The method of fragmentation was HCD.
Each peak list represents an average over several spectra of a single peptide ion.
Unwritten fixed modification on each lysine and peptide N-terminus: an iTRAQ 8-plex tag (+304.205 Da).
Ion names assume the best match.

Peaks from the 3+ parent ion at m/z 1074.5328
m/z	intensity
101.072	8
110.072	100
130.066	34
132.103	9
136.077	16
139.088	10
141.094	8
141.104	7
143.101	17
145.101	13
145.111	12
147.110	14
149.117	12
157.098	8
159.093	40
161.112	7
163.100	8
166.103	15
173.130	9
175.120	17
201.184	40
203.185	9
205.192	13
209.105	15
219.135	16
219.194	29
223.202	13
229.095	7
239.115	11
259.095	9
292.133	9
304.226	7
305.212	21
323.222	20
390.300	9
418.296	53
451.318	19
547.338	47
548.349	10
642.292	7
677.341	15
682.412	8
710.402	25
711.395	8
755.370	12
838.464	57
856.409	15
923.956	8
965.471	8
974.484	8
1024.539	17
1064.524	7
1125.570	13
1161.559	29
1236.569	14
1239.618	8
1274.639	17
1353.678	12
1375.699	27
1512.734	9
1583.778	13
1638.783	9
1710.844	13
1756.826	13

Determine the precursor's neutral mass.
3220.577 Da, from (m/z − 1.00728) × 3.

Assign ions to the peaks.
- imm H, 110.072
- b4+, 838.464
- b1+, 418.296
- b2+, 547.338
- imm W, 159.093
- y11+, 1161.559
- y13+, 1375.699
- b3+, 710.402
- cleaved tag, 305.212
- b5+, 1024.539
- y12+, 1274.639
- y2+, 219.135
- imm Y, 136.077
- int. AH, 209.105
- b6+, 1125.570
- y15+, 1583.778
- b8+, 1353.678
- int. HT, 239.115
- b2+ isotope, 548.349
- b11+, 1638.783
- y14+, 1512.734
- int. YQ, 292.133
- a1+, 390.300
- y1+, 132.103
- b7+, 1239.618
- b13++, 923.956
- b14++, 974.484
- b3+ isotope, 711.395
- a3+, 682.412
- b14-H2O++, 965.471
- imm Q, 101.072
- int. NN, 229.095

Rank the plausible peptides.
LEYQWTNNIGDAHTIGTRPDN(deam)GMLSL (0.99)

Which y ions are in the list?
y1, y2, y11, y12, y13, y14 and y15.